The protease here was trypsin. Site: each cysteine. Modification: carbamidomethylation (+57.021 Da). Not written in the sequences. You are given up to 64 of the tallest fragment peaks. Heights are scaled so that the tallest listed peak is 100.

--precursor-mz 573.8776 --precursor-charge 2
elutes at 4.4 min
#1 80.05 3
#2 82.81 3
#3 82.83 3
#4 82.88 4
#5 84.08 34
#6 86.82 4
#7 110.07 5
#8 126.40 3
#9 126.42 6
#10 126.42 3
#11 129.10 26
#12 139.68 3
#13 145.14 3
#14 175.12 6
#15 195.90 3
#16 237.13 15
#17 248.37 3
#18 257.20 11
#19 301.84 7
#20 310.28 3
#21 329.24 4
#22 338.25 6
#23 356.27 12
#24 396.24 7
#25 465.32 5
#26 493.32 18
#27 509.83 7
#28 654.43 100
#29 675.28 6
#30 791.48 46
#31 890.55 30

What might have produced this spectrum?
KKVHPAVIVR
P(correct): 99%

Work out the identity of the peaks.
175.12 y1 | 654.43 y6 | 791.48 y7 | 396.24 y7++ | 890.55 y8 | 509.83 y9++ | 257.20 b2 | 356.27 b3 | 493.32 b4 | 338.25 b3-H2O | 465.32 a4 | 237.13 int VH | 84.08 imm(K-NH3) | 110.07 imm(H)

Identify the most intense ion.
That's y6 at m/z 654.43, in other words the last 6 residues (PAVIVR), charge 1+.

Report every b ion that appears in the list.
b2, b3 and b4.